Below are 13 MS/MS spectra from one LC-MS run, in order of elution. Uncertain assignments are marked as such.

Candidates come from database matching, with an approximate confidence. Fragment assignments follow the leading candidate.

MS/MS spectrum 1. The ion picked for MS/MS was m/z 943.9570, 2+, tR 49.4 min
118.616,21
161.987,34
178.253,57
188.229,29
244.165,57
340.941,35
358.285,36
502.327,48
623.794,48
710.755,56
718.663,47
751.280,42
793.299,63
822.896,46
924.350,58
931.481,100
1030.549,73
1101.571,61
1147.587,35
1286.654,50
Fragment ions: y2 +PK = 244.165; y9 = 931.481; y10 +V = 1030.549; y13 +NAA = 1286.654
First choice: TPTDDANAAVGGQDTTKPK
Match probability: 0.90
Other candidates: nothing close
Elemental formula: C77H127N23O32; Matched intensity: 28%; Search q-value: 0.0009

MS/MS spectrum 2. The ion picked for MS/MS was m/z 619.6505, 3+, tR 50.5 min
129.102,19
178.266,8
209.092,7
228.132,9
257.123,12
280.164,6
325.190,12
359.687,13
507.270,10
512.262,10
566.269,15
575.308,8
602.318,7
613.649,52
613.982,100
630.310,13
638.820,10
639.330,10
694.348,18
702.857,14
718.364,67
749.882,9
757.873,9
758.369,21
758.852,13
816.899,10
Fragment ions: y5 = 507.270; y7 +PN = 718.364; y7++ = 359.687; y12++ = 638.820; y13++ +Q = 702.857; b3 +QPV = 325.190; y12-NH3++ = 630.310; y13-NH3++ = 694.348; y14-H2O++ = 757.873; y14-NH3++ = 758.369; b2-NH3 = 209.092; precursor-H2O+++ = 613.649; precursor-NH3+++ = 613.982
First choice: QPVQQQQSSKPNFGAGR
Match probability: 0.90
Other candidates: nothing close
Elemental formula: C78H125N27O26; Matched intensity: 72%; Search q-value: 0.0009

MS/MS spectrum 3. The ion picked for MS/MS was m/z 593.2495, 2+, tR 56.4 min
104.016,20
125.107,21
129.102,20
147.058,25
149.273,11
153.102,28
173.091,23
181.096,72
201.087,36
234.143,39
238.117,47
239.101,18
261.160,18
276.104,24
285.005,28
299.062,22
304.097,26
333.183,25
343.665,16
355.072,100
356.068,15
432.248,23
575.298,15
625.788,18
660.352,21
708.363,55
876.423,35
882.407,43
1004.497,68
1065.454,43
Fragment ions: y2 +SK = 234.143; y6 = 708.363; y7 +C[+71.0371] = 882.407; b2 +C[+71.0371]E = 304.097; y1-H2O = 129.102; a1 = 147.058; a2 = 276.104
First choice: C[+71.0371]EC[+71.0371]PETFSK
Match probability: 0.90
Other candidates: nothing close

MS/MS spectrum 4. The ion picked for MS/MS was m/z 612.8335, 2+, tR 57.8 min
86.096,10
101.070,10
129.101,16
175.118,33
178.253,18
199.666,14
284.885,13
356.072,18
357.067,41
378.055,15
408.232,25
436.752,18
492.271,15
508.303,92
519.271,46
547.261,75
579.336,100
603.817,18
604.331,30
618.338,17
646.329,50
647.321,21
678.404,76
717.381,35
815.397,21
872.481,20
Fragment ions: y1 +R = 175.118; y4 +PHV = 508.303; y5 +A = 579.336; y6 +V = 678.404; y7++ +H = 408.232; y8 +G = 872.481; y8++ = 436.752; b5 = 547.261; b6 +V = 646.329; b7 +A = 717.381; y9-NH3++ = 492.271; a6 = 618.338; precursor-H2O++ = 603.817; precursor-NH3++ = 604.331; immonium L/I = 86.096; immonium Q = 101.070
First choice: [Gln->pyro-Glu]-QLQGHVAPHVR
Match probability: 0.99
Other candidates: nothing close
Elemental formula: C54H85N19O14; Matched intensity: 74%; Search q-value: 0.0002

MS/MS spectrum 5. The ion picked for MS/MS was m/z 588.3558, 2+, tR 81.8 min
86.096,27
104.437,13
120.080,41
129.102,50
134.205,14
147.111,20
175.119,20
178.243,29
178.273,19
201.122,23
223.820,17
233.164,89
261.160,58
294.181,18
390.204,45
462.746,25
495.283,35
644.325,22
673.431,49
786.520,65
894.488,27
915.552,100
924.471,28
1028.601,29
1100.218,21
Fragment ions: y1 +K = 147.111; y6 = 673.431; y7 +I = 786.520; y8 +E = 915.552; b2 +FL = 261.160; b3 +E = 390.204; y1-H2O = 129.102; a2 = 233.164; immonium L/I = 86.096; immonium F = 120.080
First choice: FLEIGVELKK
Match probability: 0.90
Other candidates: nothing close
Elemental formula: C56H94N12O15; Matched intensity: 62%; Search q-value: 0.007

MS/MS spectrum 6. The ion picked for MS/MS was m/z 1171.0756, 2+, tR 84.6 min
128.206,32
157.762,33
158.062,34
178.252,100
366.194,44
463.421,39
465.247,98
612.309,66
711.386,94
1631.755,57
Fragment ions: b4 = 465.247; b5 +F = 612.309; b6 +V = 711.386
First choice: [Acetyl]-ATLHFVPQHEEEQVYSISGK
Match probability: 0.60
Other candidates: nothing close

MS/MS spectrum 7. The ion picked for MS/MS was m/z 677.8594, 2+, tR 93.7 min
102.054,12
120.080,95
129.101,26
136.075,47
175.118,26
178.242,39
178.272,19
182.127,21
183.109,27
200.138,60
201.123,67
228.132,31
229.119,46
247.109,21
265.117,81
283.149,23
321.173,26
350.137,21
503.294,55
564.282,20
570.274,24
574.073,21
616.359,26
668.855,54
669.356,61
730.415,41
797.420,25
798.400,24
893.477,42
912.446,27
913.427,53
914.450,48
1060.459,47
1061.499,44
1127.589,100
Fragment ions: y1 +R = 175.118; y5 = 503.294; y7 +NI = 730.415; y8 +Y = 893.477; y10 +SF = 1127.589; y10++ = 564.282; b2 +QV = 228.132; a2 = 200.138; precursor-H2O++ = 668.855; precursor-NH3++ = 669.356; int SL = 201.123; immonium F = 120.080; immonium Y = 136.075
First choice: QVSFYNIGASLR
Match probability: 0.90
Other candidates: nothing close
Elemental formula: C61H95N17O18; Matched intensity: 50%; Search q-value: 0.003

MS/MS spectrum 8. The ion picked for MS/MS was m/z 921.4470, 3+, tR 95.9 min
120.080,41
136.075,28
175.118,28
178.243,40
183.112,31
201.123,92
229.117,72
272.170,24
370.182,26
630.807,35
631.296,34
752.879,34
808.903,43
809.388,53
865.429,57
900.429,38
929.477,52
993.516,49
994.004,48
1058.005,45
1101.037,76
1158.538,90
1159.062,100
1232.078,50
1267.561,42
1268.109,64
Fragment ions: y1 +R = 175.118; y10++ = 630.807; y13++ +IQD = 808.903; y14++ +L = 865.429; y15++ +Q = 929.477; y16++ +Q = 993.516; y18++ +SQ = 1101.037; y19++ +D = 1158.538; y20++ +F = 1232.078; b2 +EV = 229.117; a2 = 201.123; immonium F = 120.080
First choice: EVAFDSQQQLIQDVREENEELSR
Match probability: 0.90
Other candidates: nothing close
Elemental formula: C115H184N34O45; Matched intensity: 53%; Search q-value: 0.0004

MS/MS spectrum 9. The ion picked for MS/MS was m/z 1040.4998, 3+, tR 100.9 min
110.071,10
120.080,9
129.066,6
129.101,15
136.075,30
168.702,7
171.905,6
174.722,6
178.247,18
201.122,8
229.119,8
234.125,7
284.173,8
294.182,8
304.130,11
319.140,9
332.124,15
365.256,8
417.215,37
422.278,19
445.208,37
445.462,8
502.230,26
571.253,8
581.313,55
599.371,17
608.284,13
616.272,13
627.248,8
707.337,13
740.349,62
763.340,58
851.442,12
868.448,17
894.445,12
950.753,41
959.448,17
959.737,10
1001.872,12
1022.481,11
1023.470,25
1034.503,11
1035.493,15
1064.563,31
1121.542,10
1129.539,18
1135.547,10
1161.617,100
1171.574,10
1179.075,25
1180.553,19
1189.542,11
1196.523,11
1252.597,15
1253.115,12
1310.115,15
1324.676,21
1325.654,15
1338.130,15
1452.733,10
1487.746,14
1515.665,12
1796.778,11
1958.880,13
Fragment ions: y2 +HK = 284.173; y6 = 740.349; y7 +K = 868.448; y9 +PV = 1064.563; y10 +P = 1161.617; y10++ = 581.313; y11 +Y = 1324.676; y12 +Y = 1487.746; y14++ +HY = 894.445; y18++ = 1129.539; y19++ +V = 1179.075; y20++ +F = 1252.597; y22++ +GN = 1338.130; b3 +[-17.0265]-QGY = 332.124; b4 +L = 445.208; b5 +G = 502.230; b6 +N = 616.272; b7 +F = 763.340; b16 = 1958.880; y1-H2O = 129.101; a3 = 304.130; a4 = 417.215; precursor-H2O+++ = 1034.503; int PPV = 294.182; int GNF = 319.140; int PPVK = 422.278; immonium H = 110.071; immonium F = 120.080; immonium Y = 136.075
First choice: [-17.0265]-QGYLGNFVNNEIHYYYPPVKPQGC[+71.0371]HK
Match probability: 0.90
Other candidates: nothing close

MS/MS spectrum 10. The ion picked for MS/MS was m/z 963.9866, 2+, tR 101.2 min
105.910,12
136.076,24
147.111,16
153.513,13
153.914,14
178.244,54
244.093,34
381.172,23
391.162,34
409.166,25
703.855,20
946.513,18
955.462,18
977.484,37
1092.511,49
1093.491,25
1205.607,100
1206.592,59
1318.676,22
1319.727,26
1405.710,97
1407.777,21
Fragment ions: y1 +K = 147.111; y8 = 977.484; y9 +D = 1092.511; y11 +IL = 1318.676; y12 +S = 1405.710; b4 = 409.166; b3-H2O = 244.093; b4-H2O = 391.162; a4 = 381.172; precursor-NH3++ = 955.462
First choice: SSSFISILDDETRDTLK
Match probability: 0.90
Other candidates: nothing close
Elemental formula: C82H135N21O32; Matched intensity: 48%; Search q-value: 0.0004

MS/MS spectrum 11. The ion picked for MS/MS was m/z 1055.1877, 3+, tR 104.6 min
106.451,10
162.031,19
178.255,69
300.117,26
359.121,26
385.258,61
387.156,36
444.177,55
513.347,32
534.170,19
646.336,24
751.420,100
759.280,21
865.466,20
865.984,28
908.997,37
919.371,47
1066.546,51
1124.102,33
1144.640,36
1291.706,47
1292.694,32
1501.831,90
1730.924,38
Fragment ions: y3 +PIR = 385.258; y4 +K = 513.347; y10 = 1144.640; y11 +F = 1291.706; y13 +PI = 1501.831; y13++ = 751.420; y15++ +PM = 865.466; y16++ +S = 908.997; y19++ +SLD = 1066.546; b9 = 919.371; b3-H2O = 300.117; b4-H2O = 387.156; b5-H2O = 444.177; int DNE = 359.121
First choice: [Acetyl]-TSSSGVDNEISLDSPMPIFNESSTLKPIR
Match probability: 0.90
Other candidates: nothing close
Elemental formula: C135H219N35O50S; Matched intensity: 69%; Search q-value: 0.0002

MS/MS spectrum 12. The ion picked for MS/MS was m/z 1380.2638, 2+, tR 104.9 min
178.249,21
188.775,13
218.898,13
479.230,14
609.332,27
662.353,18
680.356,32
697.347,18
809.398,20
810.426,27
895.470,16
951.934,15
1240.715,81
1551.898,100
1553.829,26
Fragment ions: y12 = 1240.715; y15 +PTI = 1551.898; b7 = 680.356; b8 +E = 809.398
First choice: [Acetyl]-SAPTPLAEASQIPTIPALSPLTAKQSK
Match probability: 0.60
Other candidates: nothing close

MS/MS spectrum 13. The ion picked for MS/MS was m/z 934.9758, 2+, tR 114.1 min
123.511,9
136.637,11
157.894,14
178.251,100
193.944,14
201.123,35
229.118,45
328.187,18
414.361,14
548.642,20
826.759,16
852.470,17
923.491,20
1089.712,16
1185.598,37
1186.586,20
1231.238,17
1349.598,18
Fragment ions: y7 = 852.470; y8 +A = 923.491; y10 +FD = 1185.598; b2 +DI = 229.118; b3 +V = 328.187; a2 = 201.123
First choice: DIVDQIFDAGYWLVSK
Match probability: 0.90
Other candidates: nothing close
Elemental formula: C88H129N19O26; Matched intensity: 39%; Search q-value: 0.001

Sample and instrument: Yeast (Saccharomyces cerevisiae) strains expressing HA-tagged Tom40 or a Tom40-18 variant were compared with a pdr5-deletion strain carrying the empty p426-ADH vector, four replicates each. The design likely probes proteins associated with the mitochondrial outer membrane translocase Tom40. Sample conditions: organism: Saccharomyces cerevisiae. Proteolytic enzyme: trypsin. The spectra were recorded with HCD fragmentation.